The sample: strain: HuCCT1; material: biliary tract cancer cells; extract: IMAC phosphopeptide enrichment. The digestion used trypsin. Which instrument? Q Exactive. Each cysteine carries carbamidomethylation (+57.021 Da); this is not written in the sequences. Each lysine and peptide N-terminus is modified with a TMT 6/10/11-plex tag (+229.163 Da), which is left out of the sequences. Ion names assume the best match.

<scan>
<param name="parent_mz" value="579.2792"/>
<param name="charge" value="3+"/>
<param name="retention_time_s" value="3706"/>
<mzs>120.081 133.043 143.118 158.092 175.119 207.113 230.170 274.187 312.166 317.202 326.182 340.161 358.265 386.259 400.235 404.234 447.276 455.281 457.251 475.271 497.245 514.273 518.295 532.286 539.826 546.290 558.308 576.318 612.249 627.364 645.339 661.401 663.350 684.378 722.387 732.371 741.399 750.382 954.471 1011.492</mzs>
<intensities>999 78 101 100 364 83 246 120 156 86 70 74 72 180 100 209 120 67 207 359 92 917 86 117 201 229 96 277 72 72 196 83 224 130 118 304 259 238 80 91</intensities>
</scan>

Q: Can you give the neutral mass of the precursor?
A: 1734.816 Da, i.e. (m/z − 1.00728) × 3.

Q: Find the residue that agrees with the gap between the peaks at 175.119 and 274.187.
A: The distance between the peaks is 99.068, which fits the residue mass of valine (V), 99.068.

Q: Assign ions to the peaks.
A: 175.119 y1 +R; 274.187 y2 +V; 612.249 y6; 317.202 b1 +S; 404.234 b2 +S; 475.271 b3 +A; 576.318 b4 +T; 663.350 b5 +S; 750.382 b6 +S; 954.471 b8 +FG; 1011.492 b9 +G; 158.092 y1-NH3; 457.251 y5-H3PO4; 514.273 y6-H3PO4; 684.378 y8-H3PO4; 741.399 y9-H3PO4; 558.308 b4-H2O; 645.339 b5-H2O; 732.371 b6-H2O; 447.276 a3; 722.387 a6; 120.081 F immonium; 230.170 cleaved tag

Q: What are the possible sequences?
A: SSATSSFGGLGGGS[+79.9663]VR, 0.99